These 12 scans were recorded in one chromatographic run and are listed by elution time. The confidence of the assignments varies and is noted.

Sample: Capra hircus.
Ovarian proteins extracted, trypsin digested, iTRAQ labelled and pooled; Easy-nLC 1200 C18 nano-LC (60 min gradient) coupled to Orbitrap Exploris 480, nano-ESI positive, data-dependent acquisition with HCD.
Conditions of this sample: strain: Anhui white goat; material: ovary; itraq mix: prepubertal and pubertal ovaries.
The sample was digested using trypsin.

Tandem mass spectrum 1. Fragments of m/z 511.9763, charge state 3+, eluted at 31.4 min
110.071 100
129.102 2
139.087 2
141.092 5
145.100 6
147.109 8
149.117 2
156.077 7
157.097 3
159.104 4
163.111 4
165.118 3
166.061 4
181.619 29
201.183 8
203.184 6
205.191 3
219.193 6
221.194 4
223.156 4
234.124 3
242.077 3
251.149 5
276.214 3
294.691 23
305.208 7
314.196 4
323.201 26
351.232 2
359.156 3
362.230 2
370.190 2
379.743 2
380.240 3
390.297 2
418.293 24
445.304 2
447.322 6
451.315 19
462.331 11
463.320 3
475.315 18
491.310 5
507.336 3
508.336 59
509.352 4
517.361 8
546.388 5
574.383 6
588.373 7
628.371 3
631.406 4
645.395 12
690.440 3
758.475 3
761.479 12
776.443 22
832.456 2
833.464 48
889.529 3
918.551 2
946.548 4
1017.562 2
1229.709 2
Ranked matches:
1. [iTRAQ8plex]-LVGSDLH[Carbamidomethyl]K[iTRAQ8plex] [75%]
2. something else [25%]
Peak annotations: imm. H = 110.07 | tag ion = 305.21 | y2^2 = 323.20 | VGSD internal = 359.16 | y3^2 = 379.74 | a1 = 390.30 | b1 = 418.29 | y1 = 451.32 | b2 = 517.36 | a3 = 546.39 | b3 = 574.38 | y2-NH3 = 628.37 | y2 = 645.40 | y3 = 758.48 | b5 = 776.44 | b6 = 889.53 | y6 = 1017.56

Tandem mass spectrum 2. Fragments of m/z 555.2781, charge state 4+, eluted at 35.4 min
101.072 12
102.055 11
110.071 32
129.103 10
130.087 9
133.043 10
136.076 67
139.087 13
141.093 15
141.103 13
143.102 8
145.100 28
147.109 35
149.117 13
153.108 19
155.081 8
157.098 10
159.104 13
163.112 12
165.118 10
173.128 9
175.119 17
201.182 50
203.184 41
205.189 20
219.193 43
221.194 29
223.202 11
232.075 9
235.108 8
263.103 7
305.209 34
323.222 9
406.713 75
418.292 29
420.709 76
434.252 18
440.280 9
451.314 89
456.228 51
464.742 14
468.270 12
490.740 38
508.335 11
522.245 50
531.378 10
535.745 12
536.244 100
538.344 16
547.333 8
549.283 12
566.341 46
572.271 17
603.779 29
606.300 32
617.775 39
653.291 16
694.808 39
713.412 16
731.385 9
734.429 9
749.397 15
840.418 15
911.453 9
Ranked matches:
1. [iTRAQ8plex]-ED[Carbamidomethyl]PHAC[Carbamidomethyl]YATVFDK[iTRAQ8plex] [60%]
2. [iTRAQ8plex]-EDPH[Carbamidomethyl]AC[Carbamidomethyl]YATVFDK[iTRAQ8plex] [15%]
3. something else [25%]
The site of the modification is ambiguous.
Peak annotations, assuming the first: imm. E = 102.06 | imm. H = 110.07 | imm. C(cam) = 133.04 | imm. Y = 136.08 | AC[Carbamidomethyl] internal = 232.08 | YA internal = 235.11 | FD internal = 263.10 | tag ion = 305.21 | b4^2 = 420.71 | b1 = 434.25 | y1 = 451.31 | b5^2 = 456.23 | b6^2 = 536.24 | y2 = 566.34 | b2 = 606.30 | b7^2 = 617.78 | b8^2 = 653.29 | b9-H2O^2 = 694.81 | y3 = 713.41 | b4 = 840.42 | b5 = 911.45

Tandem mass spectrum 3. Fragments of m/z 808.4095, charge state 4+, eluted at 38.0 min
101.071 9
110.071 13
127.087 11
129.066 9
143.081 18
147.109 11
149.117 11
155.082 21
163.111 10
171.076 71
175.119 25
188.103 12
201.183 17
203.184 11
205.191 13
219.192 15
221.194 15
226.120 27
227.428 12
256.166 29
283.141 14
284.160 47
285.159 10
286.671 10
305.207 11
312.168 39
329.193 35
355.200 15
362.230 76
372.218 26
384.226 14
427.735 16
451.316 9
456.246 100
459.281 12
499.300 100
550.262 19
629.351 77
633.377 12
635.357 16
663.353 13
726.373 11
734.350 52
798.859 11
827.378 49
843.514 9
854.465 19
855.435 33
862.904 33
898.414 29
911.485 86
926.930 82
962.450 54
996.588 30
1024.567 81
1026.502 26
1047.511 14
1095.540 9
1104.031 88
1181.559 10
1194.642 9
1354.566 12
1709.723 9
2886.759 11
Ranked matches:
1. [iTRAQ8plex]-GPP[Oxidation]GPQGLP[Oxidation]GLAGAAGEP[Oxidation]GRDGNPGSDGLPGR [75%]
2. something else [25%]
Peak annotations: imm. Q = 101.07 | GP-CO internal = 127.09 | AG internal = 129.07 | AA internal = 143.08 | GP internal = 155.08 | P[Oxidation]G internal = 171.08 | y1 = 175.12 | PQ internal = 226.12 | GPQ internal = 283.14 | GLP[Oxidation] internal = 284.16 | y3-NH3 = 312.17 | y3 = 329.19 | P[Oxidation]GLA internal = 355.20 | b1 = 362.23 | b2 = 459.28 | y5 = 499.30 | PP[Oxidation]GPQG internal = 550.26 | b4 = 629.35 | y15^2 = 734.35 | y16^2 = 798.86 | y17^2 = 827.38 | b6 = 854.47 | y9 = 855.44 | y18^2 = 862.90 | y19^2 = 898.41 | b7 = 911.49 | y20^2 = 926.93 | y21^2 = 962.45 | b8 = 1024.57 | y11 = 1026.50 | y23^2 = 1047.51 | y24^2 = 1104.03 | b10 = 1194.64

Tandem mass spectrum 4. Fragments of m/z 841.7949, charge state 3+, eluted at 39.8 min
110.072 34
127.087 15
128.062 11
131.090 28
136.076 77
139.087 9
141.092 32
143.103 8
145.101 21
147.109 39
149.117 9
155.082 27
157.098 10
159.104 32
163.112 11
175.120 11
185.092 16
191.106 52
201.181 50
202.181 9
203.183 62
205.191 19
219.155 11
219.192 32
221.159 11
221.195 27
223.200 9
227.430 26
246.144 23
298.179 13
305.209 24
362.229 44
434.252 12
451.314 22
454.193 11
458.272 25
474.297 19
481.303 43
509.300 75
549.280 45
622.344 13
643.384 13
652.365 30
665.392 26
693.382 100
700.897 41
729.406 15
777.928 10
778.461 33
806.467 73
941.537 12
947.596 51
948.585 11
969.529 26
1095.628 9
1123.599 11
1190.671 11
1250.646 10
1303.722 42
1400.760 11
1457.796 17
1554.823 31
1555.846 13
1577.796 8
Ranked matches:
1. [iTRAQ8plex]-GFP[Oxidation]ALYPGPP[Oxidation]GADGK[iTRAQ8plex]P[Oxidation]GLR [75%]
2. something else [25%]
Peak annotations: PG-CO internal = 127.09 | imm. Y = 136.08 | PG internal = 155.08 | P[Oxidation]A-CO internal = 157.10 | y1 = 175.12 | P[Oxidation]A internal = 185.09 | tag ion = 305.21 | b1 = 362.23 | PP[Oxidation]GAD internal = 454.19 | y4 = 458.27 | y6^2 = 474.30 | a2 = 481.30 | b2 = 509.30 | b3 = 622.34 | y10^2 = 652.37 | a4 = 665.39 | b4 = 693.38 | y11^2 = 700.90 | y12^2 = 729.41 | y13^2 = 777.93 | b5 = 806.47 | a6 = 941.54 | y6 = 947.60 | b6 = 969.53 | b8 = 1123.60 | y9 = 1190.67 | y10 = 1303.72 | y11 = 1400.76 | y12 = 1457.80 | y13 = 1554.82

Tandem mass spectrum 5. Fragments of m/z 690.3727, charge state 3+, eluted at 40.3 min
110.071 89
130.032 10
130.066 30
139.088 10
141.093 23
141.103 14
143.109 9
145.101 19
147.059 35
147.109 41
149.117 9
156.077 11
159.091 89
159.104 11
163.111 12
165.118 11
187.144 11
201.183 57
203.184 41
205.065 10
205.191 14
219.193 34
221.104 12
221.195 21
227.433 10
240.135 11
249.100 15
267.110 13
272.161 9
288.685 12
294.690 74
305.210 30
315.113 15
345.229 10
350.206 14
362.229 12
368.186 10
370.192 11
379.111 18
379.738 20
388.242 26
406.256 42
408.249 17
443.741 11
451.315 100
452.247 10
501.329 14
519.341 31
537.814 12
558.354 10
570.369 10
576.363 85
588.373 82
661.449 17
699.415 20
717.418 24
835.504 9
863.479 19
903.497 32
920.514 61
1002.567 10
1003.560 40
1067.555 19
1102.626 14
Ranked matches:
1. [iTRAQ8plex]-TLGLC[Propionamide]GM[Oxidation]VWEHK[iTRAQ8plex] [75%]
2. something else [25%]
Peak annotations: imm. H = 110.07 | imm. W = 159.09 | GM[Oxidation] internal = 205.07 | EH internal = 267.11 | y2^2 = 294.69 | tag ion = 305.21 | y3-H2O^2 = 350.21 | C[Propionamide]GM[Oxidation] internal = 379.11 | b1 = 406.26 | y4-NH3^2 = 443.74 | y1 = 451.32 | y4^2 = 452.25 | b2-H2O = 501.33 | b2 = 519.34 | b3-H2O = 558.35 | b3 = 576.36 | y2 = 588.37 | y3-H2O = 699.42 | y3 = 717.42 | b5 = 863.48 | y4 = 903.50 | b6 = 920.51 | y5 = 1002.57 | b7 = 1067.56

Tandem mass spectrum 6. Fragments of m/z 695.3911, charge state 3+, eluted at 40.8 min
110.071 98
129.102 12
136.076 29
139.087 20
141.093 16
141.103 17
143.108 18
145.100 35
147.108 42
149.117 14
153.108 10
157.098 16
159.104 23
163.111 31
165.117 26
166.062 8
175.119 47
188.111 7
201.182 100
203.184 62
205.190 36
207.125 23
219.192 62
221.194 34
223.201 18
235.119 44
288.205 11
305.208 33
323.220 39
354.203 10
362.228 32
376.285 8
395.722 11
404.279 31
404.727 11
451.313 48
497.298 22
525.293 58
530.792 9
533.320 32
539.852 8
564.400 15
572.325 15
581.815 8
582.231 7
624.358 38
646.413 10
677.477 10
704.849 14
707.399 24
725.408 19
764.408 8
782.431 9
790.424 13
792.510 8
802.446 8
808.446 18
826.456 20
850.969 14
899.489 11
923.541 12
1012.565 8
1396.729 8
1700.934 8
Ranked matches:
1. [iTRAQ8plex]-GYVTTPHTMDLLK[iTRAQ8plex] [99%]
Mass error: -4.0 ppm; Order not fixed by the main ion series: P6-H7
Peak annotations: imm. H = 110.07 | imm. Y = 136.08 | tag ion = 305.21 | b1 = 362.23 | y1 = 451.31 | a2 = 497.30 | b2 = 525.29 | b7^2 = 530.79 | y2 = 564.40 | y7-H2O^2 = 572.33 | PHTMD internal = 582.23 | b3 = 624.36 | y3 = 677.48 | b4-H2O = 707.40 | b4 = 725.41 | y4 = 792.51 | b5-H2O = 808.45 | b5 = 826.46 | y5 = 923.54

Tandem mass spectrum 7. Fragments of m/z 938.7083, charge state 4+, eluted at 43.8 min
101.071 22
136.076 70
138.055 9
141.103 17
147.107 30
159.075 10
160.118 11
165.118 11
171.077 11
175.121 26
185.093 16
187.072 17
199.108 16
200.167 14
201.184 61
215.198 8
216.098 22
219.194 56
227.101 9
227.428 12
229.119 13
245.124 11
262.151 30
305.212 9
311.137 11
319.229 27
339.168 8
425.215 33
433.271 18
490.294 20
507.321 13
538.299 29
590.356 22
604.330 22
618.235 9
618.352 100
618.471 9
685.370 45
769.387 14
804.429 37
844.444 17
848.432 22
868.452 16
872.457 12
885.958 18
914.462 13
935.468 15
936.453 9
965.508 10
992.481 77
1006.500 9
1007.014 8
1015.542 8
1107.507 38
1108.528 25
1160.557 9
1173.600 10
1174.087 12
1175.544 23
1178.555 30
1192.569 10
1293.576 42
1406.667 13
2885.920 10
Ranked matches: no peptide assigned

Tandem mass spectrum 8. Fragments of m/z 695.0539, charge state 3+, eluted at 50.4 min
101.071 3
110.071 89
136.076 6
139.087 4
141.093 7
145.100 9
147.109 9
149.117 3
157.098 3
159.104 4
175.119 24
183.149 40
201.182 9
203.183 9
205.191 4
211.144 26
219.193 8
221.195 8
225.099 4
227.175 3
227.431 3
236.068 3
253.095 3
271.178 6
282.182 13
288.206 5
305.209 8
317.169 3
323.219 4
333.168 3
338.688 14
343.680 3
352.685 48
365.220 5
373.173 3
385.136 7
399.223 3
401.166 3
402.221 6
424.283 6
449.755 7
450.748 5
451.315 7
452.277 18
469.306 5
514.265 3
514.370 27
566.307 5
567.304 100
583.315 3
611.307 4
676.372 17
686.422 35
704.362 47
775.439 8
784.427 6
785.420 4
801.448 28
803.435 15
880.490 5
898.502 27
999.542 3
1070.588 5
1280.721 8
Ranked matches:
1. [iTRAQ8plex]-FDHVPLATPN[Deamidated]GDILIR [99%]
Mass error: -0.9 ppm; Order not fixed by the main ion series: G11-D12
Peak annotations: imm. H = 110.07 | y1 = 175.12 | PL-CO internal = 183.15 | PL internal = 211.14 | DH-CO internal = 225.10 | IL internal = 227.18 | DH internal = 253.10 | y2-NH3 = 271.18 | PLA internal = 282.18 | y2 = 288.21 | b3-H2O^2 = 343.68 | b3^2 = 352.69 | PN[Deamidated]GD internal = 385.14 | GDIL internal = 399.22 | N[Deamidated]GDI internal = 401.17 | b4^2 = 402.22 | a1 = 424.28 | y8^2 = 449.76 | b5^2 = 450.75 | b1 = 452.28 | y4 = 514.37 | b2 = 567.30 | PN[Deamidated]GDIL internal = 611.31 | a3 = 676.37 | y6 = 686.42 | b3 = 704.36 | a4 = 775.44 | y7-NH3 = 784.43 | b4-H2O = 785.42 | y7 = 801.45 | b4 = 803.44 | y8-H2O = 880.49 | y8 = 898.50 | y9 = 999.54 | y10 = 1070.59 | y12 = 1280.72

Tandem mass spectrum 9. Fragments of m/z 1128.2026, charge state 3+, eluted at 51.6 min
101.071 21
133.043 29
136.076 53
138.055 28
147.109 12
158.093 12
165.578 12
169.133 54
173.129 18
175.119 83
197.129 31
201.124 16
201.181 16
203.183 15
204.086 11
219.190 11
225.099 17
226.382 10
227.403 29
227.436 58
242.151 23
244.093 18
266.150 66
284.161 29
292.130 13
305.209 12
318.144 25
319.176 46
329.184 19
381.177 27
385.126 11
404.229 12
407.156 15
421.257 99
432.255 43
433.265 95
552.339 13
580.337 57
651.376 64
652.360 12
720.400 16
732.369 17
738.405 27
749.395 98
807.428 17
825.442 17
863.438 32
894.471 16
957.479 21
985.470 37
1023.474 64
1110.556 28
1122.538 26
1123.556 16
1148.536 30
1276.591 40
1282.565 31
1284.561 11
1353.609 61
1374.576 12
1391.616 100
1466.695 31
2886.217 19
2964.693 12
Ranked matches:
1. [iTRAQ8plex]-QFASSC[Carbamidomethyl]YQDPVSLQLAC[Carbamidomethyl]VC[Carbamidomethyl]NPGYIGSR with an M+1 precursor [98%]
Order not fixed by the main ion series: P10-Q14, P21-Y23, G25-S26
Peak annotations: imm. Q = 101.07 | imm. C(cam) = 133.04 | imm. Y = 136.08 | y1-NH3 = 158.09 | PV-CO internal = 169.13 | SL-CO internal = 173.13 | y1 = 175.12 | PV internal = 197.13 | SL internal = 201.12 | LQ internal = 242.15 | QD internal = 244.09 | PVS-H2O internal = 266.15 | PVS internal = 284.16 | YQ internal = 292.13 | PGY internal = 318.14 | y3 = 319.18 | SLQ internal = 329.18 | YQD internal = 407.16 | y4 = 432.26 | b1 = 433.27 | a2 = 552.34 | b2 = 580.34 | b3 = 651.38 | b4-H2O = 720.40 | y7-NH3 = 732.37 | b4 = 738.41 | y7 = 749.40 | b5-H2O = 807.43 | b5 = 825.44 | y8 = 863.44 | a6 = 957.48 | b6 = 985.47 | y9 = 1023.47 | y10 = 1122.54 | b7 = 1148.54 | b8 = 1276.59 | y11 = 1282.57 | y12 = 1353.61 | b9-NH3 = 1374.58 | b9 = 1391.62 | y13 = 1466.70

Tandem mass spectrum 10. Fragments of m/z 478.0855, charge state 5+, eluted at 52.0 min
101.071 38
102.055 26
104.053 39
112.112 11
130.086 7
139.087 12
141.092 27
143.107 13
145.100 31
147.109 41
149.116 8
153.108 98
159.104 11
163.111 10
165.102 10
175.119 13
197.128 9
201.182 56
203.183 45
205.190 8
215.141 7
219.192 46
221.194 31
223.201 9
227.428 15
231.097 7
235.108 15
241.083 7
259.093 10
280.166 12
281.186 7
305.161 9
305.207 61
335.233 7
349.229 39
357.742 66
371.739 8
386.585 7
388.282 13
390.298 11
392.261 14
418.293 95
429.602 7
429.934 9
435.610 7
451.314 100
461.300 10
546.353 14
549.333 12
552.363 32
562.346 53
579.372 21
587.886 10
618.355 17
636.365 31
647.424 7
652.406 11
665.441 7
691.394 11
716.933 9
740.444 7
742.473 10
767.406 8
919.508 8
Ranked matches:
1. [iTRAQ8plex]-LQT[Dehydrated]LK[iTRAQ8plex]EELDFQK[iTRAQ8plex] [85%]
2. something else [15%]
Mass error: -5.2 ppm; Order not fixed by the main ion series: T3-L4, L8-F10
Peak annotations: imm. Q = 101.07 | imm. E = 102.06 | tag ion = 305.21 | a1 = 390.30 | b1 = 418.29 | y1 = 451.31 | b2 = 546.35 | y2-NH3 = 562.35 | y2 = 579.37 | b5^2 = 587.89 | b6^2 = 652.41 | b7^2 = 716.93 | b4 = 742.47

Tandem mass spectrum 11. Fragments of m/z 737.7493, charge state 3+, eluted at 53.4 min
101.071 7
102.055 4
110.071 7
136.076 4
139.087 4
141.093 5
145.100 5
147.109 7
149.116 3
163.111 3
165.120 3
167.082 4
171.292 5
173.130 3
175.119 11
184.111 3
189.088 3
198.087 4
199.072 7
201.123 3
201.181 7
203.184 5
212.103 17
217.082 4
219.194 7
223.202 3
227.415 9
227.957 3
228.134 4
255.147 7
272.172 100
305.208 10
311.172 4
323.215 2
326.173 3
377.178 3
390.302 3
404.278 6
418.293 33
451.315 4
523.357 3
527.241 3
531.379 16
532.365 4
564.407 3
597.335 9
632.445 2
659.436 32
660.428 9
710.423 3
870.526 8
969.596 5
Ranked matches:
1. [iTRAQ8plex]-ILQPNVTDESVIPLDPR with an M+1 precursor [99%]
Order not fixed by the main ion series: P4-N5, T7-V11, P13-D15
Peak annotations: imm. Q = 101.07 | imm. E = 102.06 | y1 = 175.12 | TD-CO internal = 189.09 | TD-H2O internal = 199.07 | VT internal = 201.12 | PN internal = 212.10 | TD internal = 217.08 | y2-NH3 = 255.15 | y2 = 272.17 | PNV internal = 311.17 | a1 = 390.30 | b1 = 418.29 | PNVTD internal = 527.24 | b2 = 531.38 | y5 = 597.34 | b3 = 659.44 | y6 = 710.42 | b5 = 870.53 | b6 = 969.60

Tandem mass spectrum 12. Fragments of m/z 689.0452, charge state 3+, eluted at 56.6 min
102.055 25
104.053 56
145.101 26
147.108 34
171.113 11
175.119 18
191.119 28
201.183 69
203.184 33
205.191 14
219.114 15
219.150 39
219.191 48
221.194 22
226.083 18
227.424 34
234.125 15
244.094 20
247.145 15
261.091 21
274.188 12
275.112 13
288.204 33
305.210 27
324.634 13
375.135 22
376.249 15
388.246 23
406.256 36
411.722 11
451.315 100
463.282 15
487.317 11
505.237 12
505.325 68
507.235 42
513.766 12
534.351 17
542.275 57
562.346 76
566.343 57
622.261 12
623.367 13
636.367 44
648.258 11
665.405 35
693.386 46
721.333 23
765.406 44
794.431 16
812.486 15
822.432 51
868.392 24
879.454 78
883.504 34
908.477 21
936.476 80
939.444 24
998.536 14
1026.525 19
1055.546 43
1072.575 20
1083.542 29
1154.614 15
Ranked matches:
1. [iTRAQ8plex]-TVME[Carbamidomethyl]NFVAFVDK[iTRAQ8plex] [50%]
2. [iTRAQ8plex]-TVM[Carbamidomethyl]ENFVAFVDK[iTRAQ8plex] [25%]
3. something else [25%]
The site of the modification is ambiguous.
Peak annotations, assuming the first: imm. M = 104.05 | tag ion = 305.21 | b1 = 406.26 | y1 = 451.32 | b2-H2O = 487.32 | b2 = 505.33 | y2 = 566.34 | b3 = 636.37 | y3 = 665.41 | a4 = 794.43 | y4 = 812.49 | b4 = 822.43 | y5 = 883.50 | a5 = 908.48 | b5 = 936.48 | a6 = 1055.55 | b6 = 1083.54